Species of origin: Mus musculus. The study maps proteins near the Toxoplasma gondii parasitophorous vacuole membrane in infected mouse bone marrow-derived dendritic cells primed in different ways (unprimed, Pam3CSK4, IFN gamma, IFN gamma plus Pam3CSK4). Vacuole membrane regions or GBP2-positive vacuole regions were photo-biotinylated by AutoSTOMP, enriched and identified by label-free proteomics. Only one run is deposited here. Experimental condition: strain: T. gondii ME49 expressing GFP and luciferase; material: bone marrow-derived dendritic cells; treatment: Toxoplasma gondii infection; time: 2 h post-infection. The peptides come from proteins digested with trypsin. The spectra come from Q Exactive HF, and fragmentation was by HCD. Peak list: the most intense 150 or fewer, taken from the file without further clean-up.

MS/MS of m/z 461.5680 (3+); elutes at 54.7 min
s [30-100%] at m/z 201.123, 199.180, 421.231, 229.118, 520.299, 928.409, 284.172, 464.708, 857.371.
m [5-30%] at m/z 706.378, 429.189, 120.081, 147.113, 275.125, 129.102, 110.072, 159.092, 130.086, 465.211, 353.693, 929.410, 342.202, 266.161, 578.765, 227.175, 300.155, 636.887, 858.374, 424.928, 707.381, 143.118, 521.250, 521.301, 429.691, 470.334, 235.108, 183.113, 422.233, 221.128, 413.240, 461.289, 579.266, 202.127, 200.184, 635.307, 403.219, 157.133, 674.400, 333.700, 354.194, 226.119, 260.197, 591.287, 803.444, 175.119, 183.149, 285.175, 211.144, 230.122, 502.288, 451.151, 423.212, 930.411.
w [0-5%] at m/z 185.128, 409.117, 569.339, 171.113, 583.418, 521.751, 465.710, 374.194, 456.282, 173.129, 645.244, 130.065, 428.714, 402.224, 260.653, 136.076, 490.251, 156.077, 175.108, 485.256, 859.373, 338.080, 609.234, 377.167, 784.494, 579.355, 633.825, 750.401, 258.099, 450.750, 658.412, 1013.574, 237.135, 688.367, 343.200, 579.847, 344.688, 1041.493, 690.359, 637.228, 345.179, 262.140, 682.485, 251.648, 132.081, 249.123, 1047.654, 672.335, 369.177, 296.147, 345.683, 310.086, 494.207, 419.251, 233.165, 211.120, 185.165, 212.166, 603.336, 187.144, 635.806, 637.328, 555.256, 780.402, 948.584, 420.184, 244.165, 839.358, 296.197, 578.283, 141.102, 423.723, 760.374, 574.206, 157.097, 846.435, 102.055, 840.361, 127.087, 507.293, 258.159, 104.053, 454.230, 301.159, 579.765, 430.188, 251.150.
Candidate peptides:
1. ILDIAC[+47.9847]WVHHK (strong, 90%)
Modified residues: trioxidation on C6
Molecular formula: C62H95N17O17S
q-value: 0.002
Species: Mus musculus
Neutral mass: 1381.682 Da
Order not shown by the fragments: none
Peak identities:
- internal LD-CO, 201.123
- a2+, 199.180
- y3+, 421.231
- internal LD, 229.118
- y4+, 520.299
- y7+, 928.409
- y2+, 284.172
- y7++, 464.708
- y6+, 857.371
- y5+, 706.378
- y6++, 429.189
- y1+, 147.113
- internal HH, 275.125
- y1-H2O+, 129.102
- imm H, 110.072
- imm W, 159.092
- y1-NH3+, 130.086
- y7++ 13C, 465.211
- y5++, 353.693
- y7+ 13C, 929.410
- b3+, 342.202
- y2-H2O+, 266.161
- y9++, 578.765
- b2+, 227.175
- internal DIA, 300.155
- y6+ 13C, 858.374
- y5+ 13C, 707.381
- y8++, 521.250
- y4+ 13C, 521.301
- y6++ 13C, 429.691
- y3+ 13C, 422.233
- internal LDIA, 413.240
- y9++ 13C, 579.266
- internal LD-CO 13C, 202.127
- a2+ 13C, 200.184
- y10++, 635.307
- y3-H2O+, 403.219
- internal IA-CO, 157.133
- y5++ 13C, 354.194
- y2+ 13C, 285.175
- internal LD 13C, 230.122
- y4-H2O+, 502.288
- internal DIAC[+47.9847], 451.151
- internal WVH, 423.212
- y7+ 13C2, 930.411
- internal IA, 185.128
- internal AC[+47.9847]W, 409.117
- y8++ 13C, 521.751
- y7++ 13C2, 465.710
- internal VHH, 374.194
- y4++, 260.653
- y6+ 13C2, 859.373
- internal C[+47.9847]W, 338.080
- internal VH, 237.135
- y8+, 1041.493
- y5-NH3++, 345.179
- y5-NH3++ 13C, 345.683
- internal C[+47.9847]W-CO, 310.086
- y3++, 211.120
- y10++ 13C, 635.806
- internal C[+47.9847]WVH, 574.206
- internal DIA 13C, 301.159
- y9++ 13C2, 579.765
- y6++ 13C2, 430.188